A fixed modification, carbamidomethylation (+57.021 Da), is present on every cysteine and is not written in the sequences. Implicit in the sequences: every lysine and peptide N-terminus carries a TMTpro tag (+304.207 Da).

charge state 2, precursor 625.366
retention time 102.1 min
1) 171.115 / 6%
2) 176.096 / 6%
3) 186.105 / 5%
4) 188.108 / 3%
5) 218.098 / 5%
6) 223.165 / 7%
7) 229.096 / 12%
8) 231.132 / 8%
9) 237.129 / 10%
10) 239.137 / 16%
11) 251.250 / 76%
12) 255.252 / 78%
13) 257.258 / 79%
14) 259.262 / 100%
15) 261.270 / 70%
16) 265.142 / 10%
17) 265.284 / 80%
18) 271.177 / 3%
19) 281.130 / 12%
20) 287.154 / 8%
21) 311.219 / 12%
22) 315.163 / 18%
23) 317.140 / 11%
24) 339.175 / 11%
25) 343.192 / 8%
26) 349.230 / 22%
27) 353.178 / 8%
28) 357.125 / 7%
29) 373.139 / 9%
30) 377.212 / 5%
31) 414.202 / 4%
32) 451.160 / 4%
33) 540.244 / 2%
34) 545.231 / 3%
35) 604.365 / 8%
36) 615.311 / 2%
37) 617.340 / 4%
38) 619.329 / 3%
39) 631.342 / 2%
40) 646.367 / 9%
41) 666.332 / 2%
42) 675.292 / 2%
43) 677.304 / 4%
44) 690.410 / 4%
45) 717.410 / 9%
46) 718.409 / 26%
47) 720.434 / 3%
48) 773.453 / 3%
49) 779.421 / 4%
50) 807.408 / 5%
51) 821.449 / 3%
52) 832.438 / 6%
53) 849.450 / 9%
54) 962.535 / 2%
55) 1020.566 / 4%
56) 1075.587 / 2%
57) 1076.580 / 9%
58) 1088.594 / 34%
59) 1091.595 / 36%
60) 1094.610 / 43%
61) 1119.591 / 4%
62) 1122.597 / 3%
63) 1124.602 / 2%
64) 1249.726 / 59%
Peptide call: LGENMILR
ID confidence: strong, 90%
Next best: none
Mods: only the fixed ones
Elemental formula: C48[13C]7H97N13[15N]2O15S
Backbone bonds with an ion: 5 of 7
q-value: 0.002
Measured neutral mass: 1248.717 Da
Order not fixed by the main ion series: G2-E3, L7-R8
Peak labels:
646.37: y(5)
832.44: y(7)
604.37: b(3)
718.41: b(4)
849.45: b(5)
962.54: b(6)
271.18: y(2)-NH3
690.41: a(4)
821.45: a(5)
1249.73: precursor

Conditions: The sample is from Cricetulus griseus. The sample: run type: fraction series; strain: CHO-K1 GS; material: cells; extract: tryptic peptides, high pH reversed-phase fraction; fraction: fraction 3. Digest: trypsin. Instrument: timsTOF Pro.